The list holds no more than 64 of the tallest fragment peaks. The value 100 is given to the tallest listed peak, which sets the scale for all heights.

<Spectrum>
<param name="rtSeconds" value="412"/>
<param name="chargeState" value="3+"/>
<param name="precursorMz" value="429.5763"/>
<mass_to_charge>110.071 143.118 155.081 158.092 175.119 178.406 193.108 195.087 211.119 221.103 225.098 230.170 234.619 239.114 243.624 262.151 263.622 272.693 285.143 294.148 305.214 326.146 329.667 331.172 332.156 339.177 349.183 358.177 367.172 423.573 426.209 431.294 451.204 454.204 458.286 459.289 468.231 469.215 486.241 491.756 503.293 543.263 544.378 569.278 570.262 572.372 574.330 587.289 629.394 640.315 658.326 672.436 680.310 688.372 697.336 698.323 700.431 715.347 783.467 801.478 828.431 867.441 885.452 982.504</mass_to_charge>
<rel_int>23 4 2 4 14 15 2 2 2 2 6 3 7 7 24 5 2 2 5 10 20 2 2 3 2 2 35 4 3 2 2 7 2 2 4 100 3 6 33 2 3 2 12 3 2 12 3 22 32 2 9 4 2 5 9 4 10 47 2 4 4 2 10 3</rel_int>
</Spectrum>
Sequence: [TMTpro]-PGIGATHSSR - confident, 99%
PTMs: a TMTpro tag on the N-terminus
Share of listed intensity explained: 89%
Protein: Small ribosomal subunit protein uS19 (RPS15, P62841)
Protein positions: 131-140
Observed mass: 1285.707 Da
Residues the ladder does not order: none
Peaks accounted for: 175.119 is y1, 262.151 is y2, 349.183 is y3, 486.241 is y4, 243.624 is y4 2+, 587.289 is y5, 294.148 is y5 2+, 658.326 is y6, 329.667 is y6 2+, 715.347 is y7, 358.177 is y7 2+, 828.431 is y8, 885.452 is y9, 459.289 is b2, 572.372 is b3, 629.394 is b4, 700.431 is b5, 801.478 is b6, 158.092 is y1-NH3, 331.172 is y3-H2O, 332.156 is y3-NH3, 468.231 is y4-H2O, 469.215 is y4-NH3, 234.619 is y4-H2O 2+, 569.278 is y5-H2O, 570.262 is y5-NH3, 285.143 is y5-H2O 2+, 640.315 is y6-H2O, 697.336 is y7-H2O, 698.323 is y7-NH3, 867.441 is y9-H2O, 783.467 is b6-H2O, 431.294 is a2, 544.378 is a3, 672.436 is a5, 423.573 is parent-H2O 3+, 211.119 is TH-CO internal, 221.103 is TH-H2O internal, 225.098 is HS internal, 239.114 is TH internal, 326.146 is THS internal, 367.172 is GATH internal, 110.071 is H immonium, 305.214 is cleaved tag

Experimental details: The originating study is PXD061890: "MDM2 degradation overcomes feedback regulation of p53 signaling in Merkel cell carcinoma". Species: Homo sapiens. Enzymatic digestion was performed using trypsin. Spectra were recorded on Orbitrap Fusion Lumos using HCD fragmentation.